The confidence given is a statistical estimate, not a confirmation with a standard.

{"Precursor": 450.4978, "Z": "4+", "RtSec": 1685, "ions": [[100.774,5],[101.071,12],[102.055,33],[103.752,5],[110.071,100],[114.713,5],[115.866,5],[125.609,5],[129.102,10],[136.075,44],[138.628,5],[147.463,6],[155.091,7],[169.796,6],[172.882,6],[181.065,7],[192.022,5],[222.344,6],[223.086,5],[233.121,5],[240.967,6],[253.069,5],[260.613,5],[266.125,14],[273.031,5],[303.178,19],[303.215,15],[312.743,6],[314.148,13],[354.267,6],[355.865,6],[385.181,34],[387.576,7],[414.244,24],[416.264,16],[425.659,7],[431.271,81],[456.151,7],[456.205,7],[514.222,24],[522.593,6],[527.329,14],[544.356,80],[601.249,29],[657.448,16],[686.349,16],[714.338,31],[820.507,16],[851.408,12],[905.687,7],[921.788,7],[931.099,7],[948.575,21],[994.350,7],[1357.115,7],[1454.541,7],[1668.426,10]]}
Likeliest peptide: [Acetyl]-RDAESIHQYLLQRK
Confidence: 99%
Close rivals: none
Modifications: acetylation on the N-terminus
Explained intensity: 72%
Cleavages seen: 11 of 13
From protein: Puromycin-sensitive aminopeptidase (NPEPPS, P55786)
Position in protein: 900-913
Protein's organism: Homo sapiens
Neutral mass: 1797.962 Da
Order not fixed by the main ion series: R1-D2, R13-K14
Ion assignments:
- 303.215: y2 +RK
- 431.271: y3 +Q
- 544.356: y4 +L
- 657.448: y5 +L
- 820.507: y6 +Y
- 948.575: y7 +Q
- 314.148: b2 +[Acetyl]-RD
- 385.181: b3 +A
- 514.222: b4 +E
- 601.249: b5 +S
- 714.338: b6 +I
- 851.408: b7 +H
- 129.102: y1-18
- 414.244: y3-17
- 527.329: y4-17
- 686.349: a6
- 266.125: internal HQ
- 101.071: imm Q
- 102.055: imm E
- 110.071: imm H
- 136.075: imm Y

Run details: The sample analysed here came from Homo sapiens. The digesting enzyme was trypsin. Fragmented using HCD.